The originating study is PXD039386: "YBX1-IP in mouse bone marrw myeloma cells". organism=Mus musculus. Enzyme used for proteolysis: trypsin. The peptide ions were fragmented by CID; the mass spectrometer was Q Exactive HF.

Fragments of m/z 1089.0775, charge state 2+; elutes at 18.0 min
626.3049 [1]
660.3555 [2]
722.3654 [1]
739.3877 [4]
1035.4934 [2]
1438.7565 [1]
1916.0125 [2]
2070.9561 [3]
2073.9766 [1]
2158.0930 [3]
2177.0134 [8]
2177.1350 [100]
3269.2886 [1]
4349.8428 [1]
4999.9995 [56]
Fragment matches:
y6: 660.3555
y13: 1438.7565
y17: 1916.0125
b5: 626.3049
b6: 739.3877
b6-NH3: 722.3654
b9-NH3: 1035.4934
prec: 2177.1350
Top hit: FNHNLLPSETVHKPELSSK (60%)